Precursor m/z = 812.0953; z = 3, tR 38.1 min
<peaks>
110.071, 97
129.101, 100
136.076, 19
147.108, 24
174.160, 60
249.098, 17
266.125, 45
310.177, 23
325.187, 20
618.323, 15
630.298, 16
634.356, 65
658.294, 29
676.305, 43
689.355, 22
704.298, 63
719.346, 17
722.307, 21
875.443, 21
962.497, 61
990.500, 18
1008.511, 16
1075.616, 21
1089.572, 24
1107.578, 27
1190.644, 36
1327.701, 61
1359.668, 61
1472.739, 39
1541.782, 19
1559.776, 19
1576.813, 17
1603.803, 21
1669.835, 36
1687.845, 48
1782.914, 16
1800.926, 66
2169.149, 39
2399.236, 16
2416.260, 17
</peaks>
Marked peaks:
m/z 110.07: imm(H)
m/z 129.10: y1-18
m/z 136.08: imm(Y)
m/z 249.10: b2-17
m/z 266.13: b2
m/z 310.18: y2
m/z 325.19: internal PVQ
m/z 634.36: y5
m/z 719.35: b6-18
m/z 990.50: b9-18
m/z 1008.51: b9
m/z 1075.62: y9
m/z 1089.57: b10-18
m/z 1107.58: b10
m/z 1190.64: y10
m/z 1327.70: y11
m/z 1359.67: b12
m/z 1472.74: b13
m/z 1541.78: b14-18
m/z 1559.78: b14
m/z 1669.84: b15-18
m/z 1687.85: b15
m/z 1782.91: b16-18
m/z 1800.93: b16
m/z 2169.15: y19
First choice: HQLQETLGTVHDISQLPVQYK
P(correct): 99%
Lower-ranked matches: none found
Formula: C108H172N30O34 | Precursor error: -0.5 ppm | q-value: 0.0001 | Residues whose order the peaks leave open: H1-Q2, L3-T9, P17-Q19, Y20-K21

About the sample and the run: Proteins were digested with trypsin.